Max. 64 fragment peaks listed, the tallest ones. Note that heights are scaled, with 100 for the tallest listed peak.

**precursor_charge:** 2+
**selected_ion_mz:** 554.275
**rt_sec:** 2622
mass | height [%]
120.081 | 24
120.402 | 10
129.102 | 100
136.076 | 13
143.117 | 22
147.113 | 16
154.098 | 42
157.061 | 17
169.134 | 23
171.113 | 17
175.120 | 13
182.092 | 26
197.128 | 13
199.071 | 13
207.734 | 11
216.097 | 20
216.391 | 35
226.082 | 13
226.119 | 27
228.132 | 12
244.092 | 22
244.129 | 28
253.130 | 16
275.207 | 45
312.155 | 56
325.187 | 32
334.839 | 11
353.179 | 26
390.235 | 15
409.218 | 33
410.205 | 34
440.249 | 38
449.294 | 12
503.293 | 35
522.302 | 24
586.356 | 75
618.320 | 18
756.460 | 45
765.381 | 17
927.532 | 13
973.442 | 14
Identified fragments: 175.120 is y(1) +R, 503.293 is y(4) +LNT, 618.320 is y(5) +D, 765.381 is y(6) +F, 244.092 is b(2) +NE, 226.082 is b(2)-H2O, 216.097 is a(2), 120.081 is F immonium
Candidate: NEVFDLNTR - 0.85
Modified residues: none
Elemental formula: C47H74N14O17
Theoretical neutral mass: 1106.5356 Da
Cleavages seen: 5 of 8
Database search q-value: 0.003
Neutral mass: 1106.535 Da
Peptide ends: one end was not made by the enzyme

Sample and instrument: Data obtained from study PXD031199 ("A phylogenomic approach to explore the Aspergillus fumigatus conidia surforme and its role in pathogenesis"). Sample details: material: conidial surface peptides (trypsin shaving); medium: potato dextrose agar. Proteolytic enzyme: trypsin. The instrument was Q Exactive HF.